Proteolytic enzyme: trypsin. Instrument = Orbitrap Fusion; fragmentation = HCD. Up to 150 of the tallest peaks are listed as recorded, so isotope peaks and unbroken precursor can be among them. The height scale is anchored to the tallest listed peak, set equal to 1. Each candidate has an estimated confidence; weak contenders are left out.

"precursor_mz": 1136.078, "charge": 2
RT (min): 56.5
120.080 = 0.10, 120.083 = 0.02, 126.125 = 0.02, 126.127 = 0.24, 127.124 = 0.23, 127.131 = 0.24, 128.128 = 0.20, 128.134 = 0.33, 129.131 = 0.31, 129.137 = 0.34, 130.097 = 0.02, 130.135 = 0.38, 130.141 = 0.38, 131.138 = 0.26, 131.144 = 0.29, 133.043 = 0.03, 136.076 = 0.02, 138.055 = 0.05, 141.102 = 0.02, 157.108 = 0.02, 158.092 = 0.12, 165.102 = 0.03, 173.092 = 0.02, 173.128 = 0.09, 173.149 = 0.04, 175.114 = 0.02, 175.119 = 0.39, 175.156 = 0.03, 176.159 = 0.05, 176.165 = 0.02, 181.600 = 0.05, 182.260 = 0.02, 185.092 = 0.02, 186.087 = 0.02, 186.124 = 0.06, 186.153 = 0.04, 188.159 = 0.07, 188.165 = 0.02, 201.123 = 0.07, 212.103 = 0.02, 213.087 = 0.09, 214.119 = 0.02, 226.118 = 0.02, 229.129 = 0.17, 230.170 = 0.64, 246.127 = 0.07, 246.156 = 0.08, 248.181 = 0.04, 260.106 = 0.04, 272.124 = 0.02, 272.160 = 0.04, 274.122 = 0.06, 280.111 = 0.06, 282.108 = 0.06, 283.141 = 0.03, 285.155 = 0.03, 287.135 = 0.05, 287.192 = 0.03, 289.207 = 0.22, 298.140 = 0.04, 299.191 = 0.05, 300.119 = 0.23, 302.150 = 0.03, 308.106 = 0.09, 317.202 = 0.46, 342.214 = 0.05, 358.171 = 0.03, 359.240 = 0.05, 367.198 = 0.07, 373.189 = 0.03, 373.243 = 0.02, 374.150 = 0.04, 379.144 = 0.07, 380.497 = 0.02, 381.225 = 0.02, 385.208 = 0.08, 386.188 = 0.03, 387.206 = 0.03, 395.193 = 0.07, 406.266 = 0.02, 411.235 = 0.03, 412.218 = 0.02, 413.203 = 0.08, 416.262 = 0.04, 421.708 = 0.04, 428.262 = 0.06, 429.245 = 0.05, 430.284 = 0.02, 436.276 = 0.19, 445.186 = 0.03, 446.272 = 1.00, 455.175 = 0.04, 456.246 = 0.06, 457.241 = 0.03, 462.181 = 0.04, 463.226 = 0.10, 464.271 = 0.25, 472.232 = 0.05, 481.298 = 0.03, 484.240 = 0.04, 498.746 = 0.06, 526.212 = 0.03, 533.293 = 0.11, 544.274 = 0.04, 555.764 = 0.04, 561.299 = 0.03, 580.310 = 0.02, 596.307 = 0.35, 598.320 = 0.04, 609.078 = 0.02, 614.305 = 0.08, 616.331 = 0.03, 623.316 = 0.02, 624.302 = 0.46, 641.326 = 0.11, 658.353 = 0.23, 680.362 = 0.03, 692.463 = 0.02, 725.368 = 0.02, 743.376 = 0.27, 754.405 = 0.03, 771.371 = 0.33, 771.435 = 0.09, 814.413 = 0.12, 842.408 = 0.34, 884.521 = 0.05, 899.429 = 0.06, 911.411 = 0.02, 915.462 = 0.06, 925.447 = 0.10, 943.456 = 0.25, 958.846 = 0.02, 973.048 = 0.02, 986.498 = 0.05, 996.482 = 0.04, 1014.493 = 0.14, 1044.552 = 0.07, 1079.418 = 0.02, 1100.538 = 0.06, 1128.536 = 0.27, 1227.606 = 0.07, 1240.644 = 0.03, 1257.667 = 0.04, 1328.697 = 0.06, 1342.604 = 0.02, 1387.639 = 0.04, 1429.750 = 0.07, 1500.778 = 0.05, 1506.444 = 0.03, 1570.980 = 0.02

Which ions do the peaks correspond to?
- F immonium, 120.080
- tag reporter, 126.125
- tag reporter, 126.127
- tag reporter, 127.124
- tag reporter, 127.131
- tag reporter, 128.128
- tag reporter, 128.134
- tag reporter, 129.131
- tag reporter, 129.137
- tag reporter, 130.135
- tag reporter, 130.141
- tag reporter, 131.138
- tag reporter, 131.144
- C(cam) immonium, 133.043
- y1-H2O+, 157.108
- y1-NH3+, 158.092
- internal AT, 173.092
- internal SL-CO, 173.128
- y1+, 175.119
- internal PD-CO, 185.092
- internal AN, 186.087
- internal NV-CO, 186.124
- internal SL, 201.123
- internal PD, 213.087
- internal NV, 214.119
- y2-NH3+, 229.129
- whole tag, 230.170
- internal C[Carbamidomethyl]L-CO, 246.127
- y2+, 246.156
- internal VC[Carbamidomethyl], 260.106
- internal SLA, 272.160
- internal C[Carbamidomethyl]L, 274.122
- internal FC[Carbamidomethyl]-CO, 280.111
- internal PDS-H2O, 282.108
- internal ANV, 285.155
- internal TAN, 287.135
- a1+, 289.207
- internal PDS, 300.119
- internal FC[Carbamidomethyl], 308.106
- b1+, 317.202
- y3-NH3+, 342.214
- internal ATAN, 358.171
- y3+, 359.240
- internal VC[Carbamidomethyl]L, 373.189
- internal NVC[Carbamidomethyl], 374.150
- internal C[Carbamidomethyl]FA, 379.144
- internal C[Carbamidomethyl]LL, 387.206
- internal LPDS, 413.203
- y4-H2O+, 428.262
- y4-NH3+, 429.245
- a2+, 436.276
- internal ANVC[Carbamidomethyl], 445.186
- y4+, 446.272
- internal FC[Carbamidomethyl]F, 455.175
- b2+, 464.271
- internal PDSLA, 484.240
- internal FC[Carbamidomethyl]FA, 526.212
- y5-NH3+, 544.274
- y5+, 561.299
- a3+, 596.307
- b3+, 624.302
- y6-NH3+, 641.326
- y6+, 658.353
- a4+, 743.376
- y7-NH3+, 754.405
- b4+, 771.371
- y7+, 771.435
- a5+, 814.413
- b5+, 842.408
- y8+, 884.521
- a6+, 915.462
- b6-H2O+, 925.447
- b6+, 943.456
- a7+, 986.498
- b7-H2O+, 996.482
- b7+, 1014.493
- y9+, 1044.552
- a8+, 1100.538
- b8+, 1128.536
- b9+, 1227.606
- y11-NH3+, 1240.644
- y11+, 1257.667
- y12+, 1328.697
- b10+, 1387.639
- y13+, 1429.750
- y14+, 1500.778

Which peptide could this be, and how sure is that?
  [TMT6plex]-SFC[Carbamidomethyl]FATANVC[Carbamidomethyl]LLPDSLAR 0.99

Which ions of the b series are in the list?
b1, b2, b3, b4, b5, b6, b7, b8, b9 and b10.

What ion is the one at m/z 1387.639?
m/z 1387.639 is b10+: the first 10 residues (SFCFATANVC), charge 1+.